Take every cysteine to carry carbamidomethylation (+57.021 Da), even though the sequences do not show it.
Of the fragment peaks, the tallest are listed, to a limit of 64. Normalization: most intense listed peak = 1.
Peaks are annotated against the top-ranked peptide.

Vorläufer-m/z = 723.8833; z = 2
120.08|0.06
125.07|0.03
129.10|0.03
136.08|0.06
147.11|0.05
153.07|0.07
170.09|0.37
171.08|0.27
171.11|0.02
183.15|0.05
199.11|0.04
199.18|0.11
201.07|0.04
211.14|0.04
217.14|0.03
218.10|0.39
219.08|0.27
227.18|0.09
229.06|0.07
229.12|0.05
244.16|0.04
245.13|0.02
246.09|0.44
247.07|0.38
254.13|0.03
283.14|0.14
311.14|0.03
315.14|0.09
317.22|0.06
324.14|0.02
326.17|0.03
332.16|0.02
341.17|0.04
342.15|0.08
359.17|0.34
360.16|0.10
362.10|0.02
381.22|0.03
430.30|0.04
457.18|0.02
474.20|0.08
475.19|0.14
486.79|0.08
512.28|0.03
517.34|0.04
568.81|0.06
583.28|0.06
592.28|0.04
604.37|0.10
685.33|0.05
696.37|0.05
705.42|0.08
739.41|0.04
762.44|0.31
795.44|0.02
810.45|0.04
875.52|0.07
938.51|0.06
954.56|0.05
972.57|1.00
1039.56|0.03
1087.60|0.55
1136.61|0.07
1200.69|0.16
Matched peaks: 129.10 y1-H2O, 147.11 y1, 171.11 internal-LG, 183.15 internal-PL-CO, 211.14 internal-PL, 217.14 internal-MI-CO, 218.10 a2, 229.06 b2-NH3, 229.12 internal-ID, 245.13 internal-MI, 246.09 b2, 317.22 y3, 326.17 internal-IDP, 341.17 b3-H2O, 342.15 b3-NH3, 359.17 b3, 430.30 y4, 457.18 b4-NH3, 474.20 b4, 486.79 y10++, 517.34 y5, 604.37 y6, 705.42 y7, 762.44 y8, 875.52 y9, 954.56 y10-H2O, 972.57 y10, 1087.60 y11, 1200.69 y12
Putative peptide: NMIDPLGTSSLGLK with an M+1 precursor
Certainty: 0.90
Elemental formula: C62H108N16O21S; Monoisotopic mass: 1444.7596 Da; Bond coverage: 11 of 13; Source protein: Sodium- and chloride-dependent glycine transporter 2 (SLC6A5, Q9Y345); Residues: 772-785

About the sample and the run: Organism: Homo sapiens. enzyme=trypsin. The technique used to fragment the peptides was HCD.